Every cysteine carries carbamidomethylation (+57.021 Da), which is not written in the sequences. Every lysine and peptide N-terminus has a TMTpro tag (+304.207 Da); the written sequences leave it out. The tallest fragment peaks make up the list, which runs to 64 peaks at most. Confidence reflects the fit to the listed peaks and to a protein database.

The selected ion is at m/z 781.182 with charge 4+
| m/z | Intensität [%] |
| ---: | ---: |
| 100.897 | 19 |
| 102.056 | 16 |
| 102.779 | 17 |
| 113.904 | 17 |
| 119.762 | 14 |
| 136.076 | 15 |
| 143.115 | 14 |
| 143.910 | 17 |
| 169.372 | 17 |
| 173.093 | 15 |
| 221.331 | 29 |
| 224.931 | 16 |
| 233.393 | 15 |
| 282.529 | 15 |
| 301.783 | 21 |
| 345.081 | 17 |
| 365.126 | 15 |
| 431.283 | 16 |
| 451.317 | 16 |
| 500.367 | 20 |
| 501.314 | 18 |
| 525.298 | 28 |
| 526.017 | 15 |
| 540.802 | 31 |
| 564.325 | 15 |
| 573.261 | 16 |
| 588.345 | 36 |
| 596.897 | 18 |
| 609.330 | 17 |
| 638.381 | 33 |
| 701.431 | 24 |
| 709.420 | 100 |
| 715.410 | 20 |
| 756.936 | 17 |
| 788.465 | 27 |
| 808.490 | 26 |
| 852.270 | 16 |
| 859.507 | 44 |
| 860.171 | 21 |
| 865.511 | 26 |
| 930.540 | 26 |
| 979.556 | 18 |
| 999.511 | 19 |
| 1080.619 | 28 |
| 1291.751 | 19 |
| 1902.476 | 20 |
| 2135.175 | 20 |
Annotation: 501.314 is y5 | 588.345 is y6 +S | 701.431 is y7 +L | 788.465 is y8 +S | 859.507 is y9 +A | 930.540 is y10 +A | 525.298 is b2 +YG | 638.381 is b3 +I | 709.420 is b4 +A | 808.490 is b5 +V | 865.511 is b6 +G | 979.556 is b7 +N | 173.093 is internal TA | 102.056 is immonium E | 136.076 is immonium Y
Putative IDs:
- YGIAVGNTPGVLTETTAELAASLSLAAAR 0.90
Calculated monoisotopic mass: 3120.6991 Da; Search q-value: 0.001; Order not fixed by the main ion series: Y1-G2, T8-L19, L25-R29

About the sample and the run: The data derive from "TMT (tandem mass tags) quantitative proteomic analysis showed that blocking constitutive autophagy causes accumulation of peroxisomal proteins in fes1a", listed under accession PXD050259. Organism(s): Arabidopsis thaliana. Sample conditions: material: seedlings; medium: MS solid medium. Cleaved with trypsin. The instrument in this experiment was Q Exactive HF; ions were fragmented by HCD.